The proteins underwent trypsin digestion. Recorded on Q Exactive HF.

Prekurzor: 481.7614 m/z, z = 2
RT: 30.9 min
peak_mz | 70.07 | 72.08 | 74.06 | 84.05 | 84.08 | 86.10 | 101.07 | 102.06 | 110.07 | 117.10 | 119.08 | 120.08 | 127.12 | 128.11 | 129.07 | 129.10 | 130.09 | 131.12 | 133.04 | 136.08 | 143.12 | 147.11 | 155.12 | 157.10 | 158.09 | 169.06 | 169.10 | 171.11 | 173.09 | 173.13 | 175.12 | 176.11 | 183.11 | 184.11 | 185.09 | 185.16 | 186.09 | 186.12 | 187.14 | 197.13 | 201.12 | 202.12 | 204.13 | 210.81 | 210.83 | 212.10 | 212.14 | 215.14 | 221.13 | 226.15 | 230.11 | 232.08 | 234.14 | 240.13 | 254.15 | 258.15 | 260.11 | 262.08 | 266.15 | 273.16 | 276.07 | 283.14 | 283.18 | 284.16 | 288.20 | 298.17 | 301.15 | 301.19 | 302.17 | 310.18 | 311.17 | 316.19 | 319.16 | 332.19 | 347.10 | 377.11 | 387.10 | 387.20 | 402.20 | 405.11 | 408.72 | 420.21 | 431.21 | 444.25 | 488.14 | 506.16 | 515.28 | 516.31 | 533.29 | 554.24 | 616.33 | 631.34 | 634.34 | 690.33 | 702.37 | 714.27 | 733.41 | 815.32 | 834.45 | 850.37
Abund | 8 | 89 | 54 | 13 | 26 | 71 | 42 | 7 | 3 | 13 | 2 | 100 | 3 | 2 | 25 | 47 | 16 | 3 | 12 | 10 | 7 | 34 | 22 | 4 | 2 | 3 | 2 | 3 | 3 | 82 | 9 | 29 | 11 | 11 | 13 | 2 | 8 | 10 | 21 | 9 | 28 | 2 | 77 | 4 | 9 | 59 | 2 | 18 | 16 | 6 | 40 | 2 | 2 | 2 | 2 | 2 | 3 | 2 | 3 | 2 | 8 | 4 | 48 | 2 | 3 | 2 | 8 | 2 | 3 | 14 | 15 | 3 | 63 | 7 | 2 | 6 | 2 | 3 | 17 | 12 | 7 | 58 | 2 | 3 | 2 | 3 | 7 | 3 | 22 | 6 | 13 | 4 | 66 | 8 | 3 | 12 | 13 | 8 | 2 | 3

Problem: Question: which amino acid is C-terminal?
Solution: K, that is, lysine.

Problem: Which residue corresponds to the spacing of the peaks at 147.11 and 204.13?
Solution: The gap is 57.02, which matches glycine (G), residue mass 57.02.

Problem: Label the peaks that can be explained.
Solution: y1 +K at 147.11 | y2 +G at 204.13 | y3 +N(+0.98) at 319.16 | y4 +T at 420.21 | y5 +L at 533.29 | y6 +T at 634.34 | y7 +V at 733.41 | y8 +T at 834.45 | b2 +GA at 129.07 | b3 +T at 230.11 | y1-H2O at 129.10 | y1-NH3 at 130.09 | y2-H2O at 186.12 | y3-H2O at 301.15 | y4-H2O at 402.20 | y5-H2O at 515.28 | y5-H2O^2 at 258.15 | y6-H2O at 616.33 | y8-H2O^2 at 408.72 | y9-H2O^2 at 444.25 | b3-H2O at 212.10 | b4-H2O at 311.17 | a2 at 101.07 | a3 at 202.12 | int AT at 173.09 | int TV-CO at 173.13 | int TV-H2O at 183.11 | int TL-CO at 187.14 | int TL-H2O at 197.13 | int TV at 201.12 | int TL at 215.14 | int TVT-H2O at 284.16 | int TLT-H2O at 298.17 | int TVT at 302.17 | int TLT at 316.19 | int TLTN(+0.98) at 431.21 | immonium V at 72.08 | immonium T at 74.06 | immonium K-NH3 at 84.08 | immonium L/I at 86.10

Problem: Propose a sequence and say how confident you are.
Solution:
* GATVTLTN(+0.98)GK, probability 99%

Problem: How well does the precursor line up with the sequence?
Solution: The calculated m/z is 481.7613, so the error is +0.2 ppm.

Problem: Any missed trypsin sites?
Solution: Missed cleavages: none.

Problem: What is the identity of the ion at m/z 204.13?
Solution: The peak at m/z 204.13 belongs to y2, i.e. the last 2 residues (GK), charge 1+.